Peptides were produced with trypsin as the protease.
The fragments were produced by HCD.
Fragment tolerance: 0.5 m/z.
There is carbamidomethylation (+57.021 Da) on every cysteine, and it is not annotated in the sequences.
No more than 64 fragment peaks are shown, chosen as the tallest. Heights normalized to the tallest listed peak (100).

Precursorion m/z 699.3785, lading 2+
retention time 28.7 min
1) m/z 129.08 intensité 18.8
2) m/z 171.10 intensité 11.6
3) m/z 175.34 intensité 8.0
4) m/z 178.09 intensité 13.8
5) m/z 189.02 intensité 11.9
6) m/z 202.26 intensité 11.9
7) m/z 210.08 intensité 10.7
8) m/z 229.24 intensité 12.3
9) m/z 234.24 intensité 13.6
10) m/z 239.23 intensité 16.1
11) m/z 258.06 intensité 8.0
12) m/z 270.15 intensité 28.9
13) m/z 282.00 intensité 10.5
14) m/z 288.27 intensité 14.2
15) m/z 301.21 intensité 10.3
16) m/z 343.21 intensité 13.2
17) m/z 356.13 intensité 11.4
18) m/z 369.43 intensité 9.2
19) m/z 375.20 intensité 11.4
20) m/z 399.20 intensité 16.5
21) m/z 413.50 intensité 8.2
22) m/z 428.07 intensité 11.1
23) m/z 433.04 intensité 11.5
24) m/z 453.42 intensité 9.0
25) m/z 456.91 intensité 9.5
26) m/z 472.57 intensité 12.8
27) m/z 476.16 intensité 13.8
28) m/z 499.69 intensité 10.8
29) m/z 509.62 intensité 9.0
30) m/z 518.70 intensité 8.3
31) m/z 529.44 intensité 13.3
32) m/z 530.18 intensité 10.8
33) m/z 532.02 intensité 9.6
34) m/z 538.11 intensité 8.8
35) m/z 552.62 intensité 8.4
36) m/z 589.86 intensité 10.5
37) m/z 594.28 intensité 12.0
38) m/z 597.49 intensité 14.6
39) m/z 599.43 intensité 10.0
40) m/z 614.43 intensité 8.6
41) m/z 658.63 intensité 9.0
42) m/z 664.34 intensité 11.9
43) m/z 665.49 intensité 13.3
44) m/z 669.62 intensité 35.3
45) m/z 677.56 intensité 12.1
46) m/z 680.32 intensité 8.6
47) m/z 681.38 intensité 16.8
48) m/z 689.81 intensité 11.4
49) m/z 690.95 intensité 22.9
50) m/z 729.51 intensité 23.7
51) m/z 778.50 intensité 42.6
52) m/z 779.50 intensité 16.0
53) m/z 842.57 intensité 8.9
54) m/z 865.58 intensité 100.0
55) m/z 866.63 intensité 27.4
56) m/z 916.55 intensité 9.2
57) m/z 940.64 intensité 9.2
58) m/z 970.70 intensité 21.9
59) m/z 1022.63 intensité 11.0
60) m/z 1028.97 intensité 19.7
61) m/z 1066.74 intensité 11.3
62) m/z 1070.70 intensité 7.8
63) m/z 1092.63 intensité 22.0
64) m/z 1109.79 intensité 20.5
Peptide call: RGDEGVDLKPGVR (confidence 90%)
Mods: none
Elemental formula: C58H100N20O20
Mass error: +0.1 ppm
Matched intensity: 15%
Source protein: DNA-directed RNA polymerase subunit beta (rpoB, Q9RVV9)
Residues: 847-859
Peak identities: 175.34 y1+ | 301.21 a3+ | 597.49 b6-NH3+ | 614.43 b6+ | 669.62 y6+ | 729.51 b7+ | 842.57 b8+ | 940.64 y9+ | 970.70 b9+